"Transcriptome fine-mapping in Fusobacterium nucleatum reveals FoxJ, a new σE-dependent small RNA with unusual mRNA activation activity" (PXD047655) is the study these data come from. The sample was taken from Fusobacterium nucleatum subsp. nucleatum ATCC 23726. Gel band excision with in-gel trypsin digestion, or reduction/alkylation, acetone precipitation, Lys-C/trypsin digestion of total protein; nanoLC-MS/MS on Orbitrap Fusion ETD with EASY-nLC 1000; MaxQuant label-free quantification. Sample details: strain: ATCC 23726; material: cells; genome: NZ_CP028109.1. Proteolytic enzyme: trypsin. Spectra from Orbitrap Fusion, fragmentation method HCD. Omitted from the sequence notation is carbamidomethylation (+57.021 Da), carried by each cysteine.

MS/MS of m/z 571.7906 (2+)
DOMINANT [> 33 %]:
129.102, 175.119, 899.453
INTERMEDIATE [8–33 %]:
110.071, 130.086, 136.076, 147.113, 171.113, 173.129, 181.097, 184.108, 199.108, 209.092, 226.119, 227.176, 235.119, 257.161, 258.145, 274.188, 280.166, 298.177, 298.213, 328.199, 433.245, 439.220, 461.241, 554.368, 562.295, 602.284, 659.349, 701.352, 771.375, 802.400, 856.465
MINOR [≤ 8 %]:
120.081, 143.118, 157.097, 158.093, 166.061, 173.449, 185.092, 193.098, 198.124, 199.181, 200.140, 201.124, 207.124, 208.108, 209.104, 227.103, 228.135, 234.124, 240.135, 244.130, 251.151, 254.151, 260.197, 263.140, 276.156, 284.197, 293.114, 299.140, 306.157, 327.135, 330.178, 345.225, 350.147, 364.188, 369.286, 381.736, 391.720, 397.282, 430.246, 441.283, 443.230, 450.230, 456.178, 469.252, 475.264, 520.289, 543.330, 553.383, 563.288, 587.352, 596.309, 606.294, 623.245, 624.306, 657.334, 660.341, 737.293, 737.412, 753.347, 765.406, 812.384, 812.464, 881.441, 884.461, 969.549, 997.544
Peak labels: [(147.113, "y1"), (276.156, "y2"), (439.220, "y3"), (602.284, "y4"), (701.352, "y5"), (802.400, "y6"), (899.453, "y7"), (450.230, "y7^2+"), (244.130, "b2"), (129.102, "y1-H2O"), (130.086, "y1-NH3"), (258.145, "y2-H2O"), (881.441, "y7-H2O"), (226.119, "b2-H2O"), (227.103, "b2-NH3"), (280.166, "internal-PTV-H2O"), (298.177, "internal-PTV"), (364.188, "internal-TVY"), (456.178, "internal-YYE"), (461.241, "internal-PTVY"), (624.306, "internal-PTVYY"), (753.347, "internal-PTVYYE"), (136.076, "immonium Y")]
Interpretation: DKPTVYYEK, 99%
Modifications: none
Elemental formula: C53H79N11O17
Matched intensity: 43%
Bond coverage: 7 of 8
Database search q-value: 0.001
From protein: FMN-binding domain protein (HMPREF0397_1354, D5RDR9)
Taxon: Fusobacterium nucleatum
Order not shown by the fragments: D1-K2
Apparently also in the isolation window: IRDTNGNLLK, 2+, precursor 572.33. Ions: y2 260.197, b6 657.334, b7 771.375, b8 884.461, b9 997.544